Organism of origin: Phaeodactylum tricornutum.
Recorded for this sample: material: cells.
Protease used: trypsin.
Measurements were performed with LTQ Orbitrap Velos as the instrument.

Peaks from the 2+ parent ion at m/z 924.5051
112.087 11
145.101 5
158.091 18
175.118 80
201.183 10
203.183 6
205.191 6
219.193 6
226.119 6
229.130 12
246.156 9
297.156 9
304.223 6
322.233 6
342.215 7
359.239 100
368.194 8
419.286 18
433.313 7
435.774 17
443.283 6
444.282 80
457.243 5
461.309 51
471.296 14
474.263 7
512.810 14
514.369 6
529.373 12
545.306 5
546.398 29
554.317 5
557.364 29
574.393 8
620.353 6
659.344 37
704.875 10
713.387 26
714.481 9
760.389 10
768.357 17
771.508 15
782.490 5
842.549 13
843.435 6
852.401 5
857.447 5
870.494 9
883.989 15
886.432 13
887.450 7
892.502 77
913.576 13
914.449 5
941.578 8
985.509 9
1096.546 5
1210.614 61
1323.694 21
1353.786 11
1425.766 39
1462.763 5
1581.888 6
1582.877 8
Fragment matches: imm. R-17 (112.087), y1-17 (158.091), y1 (175.118), y2-17 (229.130), y2 (246.156), int. PQA (297.156), y3-17 (342.215), y3 (359.239), a1 (433.313), y4-17 (457.243), b1 (461.309), y4 (474.263), y5 (545.306), a2 (546.398), b2-17 (557.364), b2 (574.393), y6 (659.344), y7 (760.389), b4-17 (782.490), parent-64^2 (892.502), b6 (941.578), y12-64 (1210.614), y13-64 (1323.694), b11-64 (1425.766)
Top candidate: (itraq8)-RIPQAAM(ox)TNADLAR
Estimated confidence: 99%
Mods: an iTRAQ 8-plex tag on the N-terminus and oxidation on M7; Chemical formula: C70[13C]7H134N25[15N]O24S; Calculated mass: 1846.9990 Da; Share of listed intensity explained: 59%; Backbone bonds with an ion: 10 of 13; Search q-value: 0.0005; Measured neutral mass: 1846.996 Da; Order taken from the database: P3-A6